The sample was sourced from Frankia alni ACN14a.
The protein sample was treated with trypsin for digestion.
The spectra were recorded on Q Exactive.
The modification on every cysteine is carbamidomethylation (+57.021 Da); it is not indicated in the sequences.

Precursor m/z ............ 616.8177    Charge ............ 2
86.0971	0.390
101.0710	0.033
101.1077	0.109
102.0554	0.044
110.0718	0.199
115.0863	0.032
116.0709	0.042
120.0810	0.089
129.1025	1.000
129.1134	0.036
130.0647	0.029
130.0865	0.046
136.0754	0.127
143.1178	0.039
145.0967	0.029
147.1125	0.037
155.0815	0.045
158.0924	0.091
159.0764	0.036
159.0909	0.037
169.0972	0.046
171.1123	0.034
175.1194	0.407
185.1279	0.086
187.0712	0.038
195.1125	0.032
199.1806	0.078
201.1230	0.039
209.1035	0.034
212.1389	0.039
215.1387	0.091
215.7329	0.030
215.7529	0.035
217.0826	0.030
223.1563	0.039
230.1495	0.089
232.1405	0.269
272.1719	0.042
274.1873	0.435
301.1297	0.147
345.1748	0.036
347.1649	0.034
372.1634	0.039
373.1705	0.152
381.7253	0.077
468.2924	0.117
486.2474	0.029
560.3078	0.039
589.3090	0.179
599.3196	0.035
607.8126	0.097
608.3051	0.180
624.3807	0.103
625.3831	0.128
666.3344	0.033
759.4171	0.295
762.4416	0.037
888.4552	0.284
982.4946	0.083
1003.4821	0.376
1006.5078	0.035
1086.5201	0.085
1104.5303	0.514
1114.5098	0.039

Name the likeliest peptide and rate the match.
KTDEGIWEVR (99%)

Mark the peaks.
86.10,L/I immonium
101.11,a1
102.06,E immonium
129.11,R immonium
143.12,internal GI-28
158.09,y1-17
159.08,internal EG-28
159.09,W immonium
171.11,internal GI
175.12,y1
187.07,internal EG
212.14,b2-18
217.08,internal TD
230.15,b2
274.19,y2
345.17,b3
589.31,y4
607.81,p-18^2
608.31,p-17^2
759.42,y6
888.46,y7
1003.48,y8
1086.52,y9-18
1104.53,y9

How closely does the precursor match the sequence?
The calculated m/z is 616.8171, so the error is +0.9 ppm.

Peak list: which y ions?
y1, y2, y4, y6, y7, y8 and y9.

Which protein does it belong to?
Trehalase (FRAAL4527, Q0RH64), residues 402 to 411.